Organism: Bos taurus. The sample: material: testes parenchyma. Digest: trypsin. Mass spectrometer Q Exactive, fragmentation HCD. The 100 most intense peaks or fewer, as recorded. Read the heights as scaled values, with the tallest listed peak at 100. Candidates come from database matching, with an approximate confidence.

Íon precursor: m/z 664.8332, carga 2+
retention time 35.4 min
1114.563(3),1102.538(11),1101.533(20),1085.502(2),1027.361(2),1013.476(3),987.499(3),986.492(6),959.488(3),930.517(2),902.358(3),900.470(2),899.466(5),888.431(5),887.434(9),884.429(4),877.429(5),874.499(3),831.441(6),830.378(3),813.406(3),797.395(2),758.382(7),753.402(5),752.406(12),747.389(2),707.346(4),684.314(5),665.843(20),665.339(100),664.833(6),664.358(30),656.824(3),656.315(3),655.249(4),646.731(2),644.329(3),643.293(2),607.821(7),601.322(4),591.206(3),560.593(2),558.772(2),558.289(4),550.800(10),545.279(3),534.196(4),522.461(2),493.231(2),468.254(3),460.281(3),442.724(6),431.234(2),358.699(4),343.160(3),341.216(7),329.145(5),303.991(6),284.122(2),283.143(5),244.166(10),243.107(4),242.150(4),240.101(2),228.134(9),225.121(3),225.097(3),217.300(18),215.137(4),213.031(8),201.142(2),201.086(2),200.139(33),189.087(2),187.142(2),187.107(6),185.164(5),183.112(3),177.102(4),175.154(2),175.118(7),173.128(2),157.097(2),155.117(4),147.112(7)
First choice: NIDSFGQVSHPK
Confidence: 99%
Modified residues: none
Theoretical neutral mass: 1327.6521 Da
Mass error: -0.2 ppm
Matched intensity: 27%
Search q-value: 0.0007
Protein match: Spermatosis associated serine rich 2 (SPATS2, F1MK70)
Position in protein: 365-376
Precursor neutral mass: 1327.652 Da
Assigned peaks:
147.11: y1
200.14: a2
201.14: a2 M+1
228.13: b2
244.17: y2
343.16: b3
468.25: y4
607.82: y11 2+
656.32: parent-NH3 2+
664.83: parent 2+
752.41: y7
753.40: y7 M+1
899.47: y8
900.47: y8 M+1
986.49: y9
987.50: y9 M+1
1085.50: b10
1101.53: y10
1102.54: y10 M+1